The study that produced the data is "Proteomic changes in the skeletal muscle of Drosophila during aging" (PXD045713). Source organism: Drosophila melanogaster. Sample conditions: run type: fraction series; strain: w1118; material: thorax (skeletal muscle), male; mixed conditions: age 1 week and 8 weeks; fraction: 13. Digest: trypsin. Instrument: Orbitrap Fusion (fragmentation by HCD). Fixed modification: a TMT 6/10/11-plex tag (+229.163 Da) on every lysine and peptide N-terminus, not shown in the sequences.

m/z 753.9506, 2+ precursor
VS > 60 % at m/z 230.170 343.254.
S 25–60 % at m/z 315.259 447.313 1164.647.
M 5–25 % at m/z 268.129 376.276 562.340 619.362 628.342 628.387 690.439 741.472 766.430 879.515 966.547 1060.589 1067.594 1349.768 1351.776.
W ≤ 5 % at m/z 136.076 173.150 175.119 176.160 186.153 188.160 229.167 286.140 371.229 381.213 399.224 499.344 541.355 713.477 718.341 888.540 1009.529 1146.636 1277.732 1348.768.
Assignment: LPTSLFGDAK
Assignment confidence: 99%
Also possible: none
Molecular formula: C64[13C]8H117N13[15N]2O19; Theoretical neutral mass: 1505.8859 Da; Intensity explained: 85%; Cleavages seen: 9 of 9; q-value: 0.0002; Order not shown by the fragments: none
Peak labels: cleaved tag at 230.170 | int. PTS-18 at 268.129 | int. PTS at 286.140 | a1 at 315.259 | b1 at 343.254 | y1 at 376.276 | int. PTSL at 399.224 | y2 at 447.313 | b3 at 541.355 | y3 at 562.340 | y4 at 619.362 | b4 at 628.387 | a5 at 713.477 | b5 at 741.472 | y5 at 766.430 | y6 at 879.515 | b6 at 888.540 | y7 at 966.547 | b8 at 1060.589 | y8 at 1067.594 | y9-18 at 1146.636 | y9 at 1164.647